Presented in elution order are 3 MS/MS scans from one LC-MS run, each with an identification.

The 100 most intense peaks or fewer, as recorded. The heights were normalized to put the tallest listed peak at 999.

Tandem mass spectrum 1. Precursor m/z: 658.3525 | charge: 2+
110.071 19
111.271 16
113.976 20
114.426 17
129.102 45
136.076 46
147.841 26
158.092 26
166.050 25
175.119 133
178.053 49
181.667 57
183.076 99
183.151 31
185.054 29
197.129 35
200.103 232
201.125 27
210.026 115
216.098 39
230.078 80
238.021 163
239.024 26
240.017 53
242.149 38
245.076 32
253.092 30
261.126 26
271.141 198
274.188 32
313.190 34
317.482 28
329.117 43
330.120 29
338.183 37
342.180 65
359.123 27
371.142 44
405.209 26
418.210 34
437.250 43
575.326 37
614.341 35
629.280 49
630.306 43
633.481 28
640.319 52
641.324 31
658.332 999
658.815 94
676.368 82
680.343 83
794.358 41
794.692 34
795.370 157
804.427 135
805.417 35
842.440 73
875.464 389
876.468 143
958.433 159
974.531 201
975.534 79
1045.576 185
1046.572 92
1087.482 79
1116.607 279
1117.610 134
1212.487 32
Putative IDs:
#1 AQAAVAQTGLTER | confident, 99%
Annotated peaks: 158.092: y1-NH3, 175.119: y1, 183.076: b2-NH3, 200.103: b2, 242.149: int AAV, 271.141: b3, 313.190: int AAVA, 342.180: b4, 405.209: y3, 575.326: y5, 676.368: y6, 804.427: y7, 875.464: y8, 876.468: y8+i, 974.531: y9, 975.534: y9+i, 1045.576: y10, 1046.572: y10+i, 1116.607: y11, 1117.610: y11+i

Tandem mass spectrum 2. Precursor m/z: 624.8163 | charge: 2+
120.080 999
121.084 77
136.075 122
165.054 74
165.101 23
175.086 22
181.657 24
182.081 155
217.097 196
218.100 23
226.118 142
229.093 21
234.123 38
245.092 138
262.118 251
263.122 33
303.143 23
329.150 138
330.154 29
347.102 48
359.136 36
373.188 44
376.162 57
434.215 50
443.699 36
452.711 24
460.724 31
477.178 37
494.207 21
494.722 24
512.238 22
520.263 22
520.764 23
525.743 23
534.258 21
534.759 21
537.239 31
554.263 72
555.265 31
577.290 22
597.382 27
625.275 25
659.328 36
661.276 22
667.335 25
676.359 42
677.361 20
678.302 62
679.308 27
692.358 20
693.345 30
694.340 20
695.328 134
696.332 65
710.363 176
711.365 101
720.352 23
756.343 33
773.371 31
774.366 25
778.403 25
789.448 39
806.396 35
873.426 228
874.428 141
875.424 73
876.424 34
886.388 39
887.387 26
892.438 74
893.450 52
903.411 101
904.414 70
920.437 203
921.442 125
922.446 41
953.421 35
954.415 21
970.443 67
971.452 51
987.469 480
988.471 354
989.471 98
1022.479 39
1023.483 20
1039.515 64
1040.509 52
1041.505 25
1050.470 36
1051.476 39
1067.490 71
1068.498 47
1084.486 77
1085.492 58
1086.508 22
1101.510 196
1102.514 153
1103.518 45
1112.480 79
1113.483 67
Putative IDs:
#1 C(+57.02)DALLVDTVSR | fairly confident, 90%
Annotated peaks: 347.102: b3, 577.290: y5, 659.328: y6-NH3, 676.359: y6, 677.361: y6+i, 789.448: y7, 987.469: b9, 988.471: b9+i, 989.471: b9+2i

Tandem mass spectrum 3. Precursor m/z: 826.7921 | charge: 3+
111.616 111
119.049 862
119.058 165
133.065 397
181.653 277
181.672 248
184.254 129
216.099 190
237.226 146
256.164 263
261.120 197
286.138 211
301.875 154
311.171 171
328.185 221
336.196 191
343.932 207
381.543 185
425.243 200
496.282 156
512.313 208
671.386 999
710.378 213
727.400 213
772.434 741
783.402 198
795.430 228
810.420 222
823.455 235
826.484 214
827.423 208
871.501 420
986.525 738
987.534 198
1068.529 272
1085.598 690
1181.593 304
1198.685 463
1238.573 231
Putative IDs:
#1 LAAMAPDLVGELVLVDVTPSALQR | fairly confident, 90%
Annotated peaks: 256.164: b3, 286.138: int VGE, 328.185: int DLV, 336.196: y6^2, 425.243: int PDLV, 671.386: y6, 772.434: y7, 783.402: b8, 871.501: y8, 986.525: y9, 987.534: y9+i, 1068.529: b11, 1085.598: y10, 1198.685: y11

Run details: Origin (species): Mycobacterium tuberculosis H37Rv. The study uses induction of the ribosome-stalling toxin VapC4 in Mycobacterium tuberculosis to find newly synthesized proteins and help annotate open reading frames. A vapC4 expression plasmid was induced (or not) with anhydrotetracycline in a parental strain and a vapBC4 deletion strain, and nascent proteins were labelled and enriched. Enzyme: trypsin. The instrument was Orbitrap Eclipse.